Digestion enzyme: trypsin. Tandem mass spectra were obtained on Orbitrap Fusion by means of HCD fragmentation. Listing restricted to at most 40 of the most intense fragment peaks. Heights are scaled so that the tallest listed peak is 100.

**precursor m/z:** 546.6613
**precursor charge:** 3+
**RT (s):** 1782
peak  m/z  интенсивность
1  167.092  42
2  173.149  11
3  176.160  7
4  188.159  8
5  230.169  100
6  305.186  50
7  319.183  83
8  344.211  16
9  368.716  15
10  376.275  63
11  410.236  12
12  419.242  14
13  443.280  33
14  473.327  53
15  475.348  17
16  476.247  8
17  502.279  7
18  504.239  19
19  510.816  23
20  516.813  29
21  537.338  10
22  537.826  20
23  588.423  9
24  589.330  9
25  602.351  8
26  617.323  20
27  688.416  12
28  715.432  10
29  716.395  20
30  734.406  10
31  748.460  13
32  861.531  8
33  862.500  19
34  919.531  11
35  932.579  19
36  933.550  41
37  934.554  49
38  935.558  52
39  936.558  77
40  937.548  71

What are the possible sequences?
1. [+229.1629]-VNH[+57.0215]VTLSQPK[+229.1629], 0.90

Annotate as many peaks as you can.
230.169,cleaved tag
319.183,b3++
368.716,b4++
376.275,y1+
410.236,b5-H2O++
419.242,b5++
443.280,b2+
473.327,y2+
688.416,y4+

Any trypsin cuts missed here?
No missed sites.